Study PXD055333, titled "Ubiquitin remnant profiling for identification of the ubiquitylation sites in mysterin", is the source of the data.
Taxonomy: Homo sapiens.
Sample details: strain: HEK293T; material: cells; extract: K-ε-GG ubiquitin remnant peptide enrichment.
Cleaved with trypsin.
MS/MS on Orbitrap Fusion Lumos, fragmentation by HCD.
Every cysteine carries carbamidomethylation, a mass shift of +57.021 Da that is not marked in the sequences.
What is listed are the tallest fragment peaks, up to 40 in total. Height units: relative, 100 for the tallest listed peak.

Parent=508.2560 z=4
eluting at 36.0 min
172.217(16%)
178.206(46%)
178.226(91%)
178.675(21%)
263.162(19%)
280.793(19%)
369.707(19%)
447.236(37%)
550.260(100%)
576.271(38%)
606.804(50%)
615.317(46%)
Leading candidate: IRRDEEGNEIK[GG]ESNAR
Probability: 90%
Next best: none in contention
Modified residues: a diglycine remnant of ubiquitin on K11; Elemental formula: C80H136N30O32; Calculated monoisotopic mass: 2028.9937 Da; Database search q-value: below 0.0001; Protein match: RNA polymerase-associated protein LEO1 (LEO1, Q8WVC0); Position in protein: 424-439; Observed mass: 2028.995 Da; Residues whose order the peaks leave open: I1-E9, S13-R16
Peaks accounted for: {"447.236": "y4", "550.260": "b9++", "576.271": "y5", "606.804": "b10++"}